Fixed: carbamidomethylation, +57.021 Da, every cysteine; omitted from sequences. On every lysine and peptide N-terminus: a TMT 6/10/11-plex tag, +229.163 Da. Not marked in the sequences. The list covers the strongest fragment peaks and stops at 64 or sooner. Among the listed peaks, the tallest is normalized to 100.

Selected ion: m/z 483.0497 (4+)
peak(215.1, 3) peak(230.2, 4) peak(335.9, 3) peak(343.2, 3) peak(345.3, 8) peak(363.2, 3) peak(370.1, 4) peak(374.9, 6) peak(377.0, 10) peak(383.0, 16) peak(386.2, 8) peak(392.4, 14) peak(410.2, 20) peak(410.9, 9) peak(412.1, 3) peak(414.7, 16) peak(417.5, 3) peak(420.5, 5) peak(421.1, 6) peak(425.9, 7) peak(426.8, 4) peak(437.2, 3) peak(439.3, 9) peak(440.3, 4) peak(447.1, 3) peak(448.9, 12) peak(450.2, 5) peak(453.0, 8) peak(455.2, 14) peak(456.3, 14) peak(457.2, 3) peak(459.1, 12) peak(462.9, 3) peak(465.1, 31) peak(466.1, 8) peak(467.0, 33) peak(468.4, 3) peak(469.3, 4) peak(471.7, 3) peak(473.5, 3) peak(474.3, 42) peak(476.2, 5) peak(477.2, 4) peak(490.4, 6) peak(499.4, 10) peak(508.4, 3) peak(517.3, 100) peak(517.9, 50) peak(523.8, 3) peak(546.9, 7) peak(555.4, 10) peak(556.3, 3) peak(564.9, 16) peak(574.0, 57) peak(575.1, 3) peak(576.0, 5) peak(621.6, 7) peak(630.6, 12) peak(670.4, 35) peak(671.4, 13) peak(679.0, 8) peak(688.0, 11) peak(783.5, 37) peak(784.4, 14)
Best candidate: ILVDLLTLAHLHVSR [almost certain, 98%]
Matched intensity: 55% | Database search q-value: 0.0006 | Organism: Rattus norvegicus | Precursor neutral mass: 1928.170 Da
Identified fragments:
410.2  y7(2+)
467.0  y8(2+)
517.3  y9(2+)
574.0  y10(2+)
383.0  y10(3+)
630.6  y11(2+)
688.0  y12(2+)
459.1  y12(3+)
456.3  b2
555.4  b3
670.4  b4
783.5  b5
392.4  b5(2+)
499.4  b7(2+)
564.9  y10-H2O(2+)
679.0  y12-H2O(2+)
457.2  b2 13C
556.3  b3 13C
671.4  b4 13C
784.4  b5 13C

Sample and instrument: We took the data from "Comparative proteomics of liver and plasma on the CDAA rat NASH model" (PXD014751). The sample comes from Rattus norvegicus. Experimental condition: strain: Han Wistar (RjHan:WI); time: 12 weeks on diet; diet: CDAA and CSAA animals mixed in one TMT plex. Digestion enzyme: trypsin. Peptides were fragmented with CID and the spectra were recorded on Orbitrap Fusion Lumos. Low-resolution MS/MS; allow 0.5 m/z on fragment masses.